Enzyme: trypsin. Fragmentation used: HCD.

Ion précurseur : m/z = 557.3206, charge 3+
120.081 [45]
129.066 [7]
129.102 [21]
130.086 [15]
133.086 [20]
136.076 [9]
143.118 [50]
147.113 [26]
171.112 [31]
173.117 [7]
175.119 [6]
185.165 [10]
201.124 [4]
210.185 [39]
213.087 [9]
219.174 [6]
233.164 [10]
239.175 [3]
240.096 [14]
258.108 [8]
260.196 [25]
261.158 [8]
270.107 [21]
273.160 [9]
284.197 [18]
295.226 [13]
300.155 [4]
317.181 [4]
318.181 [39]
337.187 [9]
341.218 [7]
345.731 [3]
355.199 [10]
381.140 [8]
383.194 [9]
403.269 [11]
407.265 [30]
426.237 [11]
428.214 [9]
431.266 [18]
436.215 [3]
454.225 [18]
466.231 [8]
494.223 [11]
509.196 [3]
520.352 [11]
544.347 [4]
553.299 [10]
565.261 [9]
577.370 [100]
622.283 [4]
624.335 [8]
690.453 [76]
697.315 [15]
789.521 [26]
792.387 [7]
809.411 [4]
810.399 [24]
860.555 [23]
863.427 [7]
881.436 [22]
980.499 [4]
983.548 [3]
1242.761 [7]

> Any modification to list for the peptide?
Yes, namely deamidation on Q3.

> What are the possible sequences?
AVQ[Deamidated]QPDGLAVLGIFLK
P(correct): 0.95

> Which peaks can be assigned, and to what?
ion	m/z
y1	147.113
y2	260.196
y3	407.265
y4	520.352
y5	577.370
y6	690.453
y6++	345.731
y7	789.521
y8	860.555
b2	171.112
b3	300.155
b4	428.214
b7	697.315
b8	810.399
b9	881.436
b10	980.499
y1-H2O	129.102
y1-NH3	130.086
b6-H2O	622.283
b8-H2O	792.387
b9-H2O	863.427
a2	143.118
PD internal	213.087
IF-CO internal	233.164
Q[Deamidated]Q internal	258.108
IF internal	261.158
PDG internal	270.107
LAV internal	284.197
GIF internal	318.181
GLAV internal	341.218
PDGL internal	383.194
LGIF internal	431.266
PDGLAV internal	553.299
immonium F	120.081

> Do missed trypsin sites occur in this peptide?
None were missed.

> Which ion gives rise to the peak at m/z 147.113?
Ion: y1. m/z: 147.113. Corresponds to the last residue (K), charge 1+.

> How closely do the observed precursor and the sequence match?
The calculated value is m/z 557.3223, and the resulting error is -3.0 ppm.